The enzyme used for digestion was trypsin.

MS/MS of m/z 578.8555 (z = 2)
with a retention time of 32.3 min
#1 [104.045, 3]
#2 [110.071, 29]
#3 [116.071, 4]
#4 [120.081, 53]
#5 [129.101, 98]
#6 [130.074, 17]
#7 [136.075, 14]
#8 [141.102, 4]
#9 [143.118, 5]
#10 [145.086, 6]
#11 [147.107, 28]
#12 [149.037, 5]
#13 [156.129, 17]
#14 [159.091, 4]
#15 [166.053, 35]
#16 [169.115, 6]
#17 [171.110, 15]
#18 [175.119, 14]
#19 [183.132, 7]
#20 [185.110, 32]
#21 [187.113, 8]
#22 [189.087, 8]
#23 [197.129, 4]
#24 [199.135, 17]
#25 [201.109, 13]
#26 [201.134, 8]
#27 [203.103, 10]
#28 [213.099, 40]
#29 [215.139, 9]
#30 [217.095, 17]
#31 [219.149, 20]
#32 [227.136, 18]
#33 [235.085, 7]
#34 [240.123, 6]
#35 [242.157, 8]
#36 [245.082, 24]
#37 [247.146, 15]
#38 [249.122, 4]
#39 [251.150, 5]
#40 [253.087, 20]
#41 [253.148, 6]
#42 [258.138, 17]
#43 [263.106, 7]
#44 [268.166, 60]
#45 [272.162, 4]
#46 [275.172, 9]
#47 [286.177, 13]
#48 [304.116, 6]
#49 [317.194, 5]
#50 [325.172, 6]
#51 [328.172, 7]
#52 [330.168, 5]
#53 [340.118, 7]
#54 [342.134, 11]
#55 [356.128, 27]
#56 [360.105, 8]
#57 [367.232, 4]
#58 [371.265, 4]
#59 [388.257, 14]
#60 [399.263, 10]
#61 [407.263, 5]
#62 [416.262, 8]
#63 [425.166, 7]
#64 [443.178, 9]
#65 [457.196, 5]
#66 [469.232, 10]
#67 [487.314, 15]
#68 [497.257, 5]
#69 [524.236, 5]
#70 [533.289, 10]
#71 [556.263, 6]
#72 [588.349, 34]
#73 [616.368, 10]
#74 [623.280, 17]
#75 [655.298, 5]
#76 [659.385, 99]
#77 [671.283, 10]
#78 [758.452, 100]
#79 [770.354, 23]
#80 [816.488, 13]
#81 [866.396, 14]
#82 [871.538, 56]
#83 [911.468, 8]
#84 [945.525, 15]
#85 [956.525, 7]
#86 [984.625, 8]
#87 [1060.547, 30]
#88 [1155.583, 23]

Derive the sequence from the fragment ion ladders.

Precursor m/z 578.8555 at 2+ works out to 1155.696 Da neutral mass.

Start at 19.018 (water plus a proton) and follow the y series from the C-terminus:
y1 175.119: +156.101 = R
y3 317.194: +142.075 = maybe A + A
y4 416.262: +99.068 = V
y6 588.349: +172.087 = perhaps A + T (order unknown)
y7 659.385: +71.036 = A
y8 758.452: +99.067 = V
y9 871.538: +113.086 = L/I
y10 984.625: +113.087 = L/I
What is left from the last y ion to MH+: 172.08 = perhaps A + T (order unknown)

b series, reading in from the N-terminus, initial value a proton (1.007):
b? 286.177: +285.170 = a gap, left open
b? 399.263: +113.086 = L/I

Result: {172.08}LLVA{172.087}V{142.075}R, incomplete where a mass is shown. Each L may be isoleucine.

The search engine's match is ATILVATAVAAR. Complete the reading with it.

172.08 Da is AT, whose residues add up to 172.085.
172.087 Da is TA, whose residues add up to 172.085.
142.075 Da is AA, whose residues add up to 142.074.
Peptide mass: 1155.698 Da (calculated).

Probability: 0.99
Ion assignments: y1 +R (175.12), y3 +AA (317.19), y4 +V (416.26), y6 +TA (588.35), y7 +A (659.39), y8 +V (758.45), y9 +L (871.54), y10 +I (984.63), b3 +ATI (286.18), b4 +L (399.26), b3-H2O (268.17), a4 (371.27), internal VAT (272.16)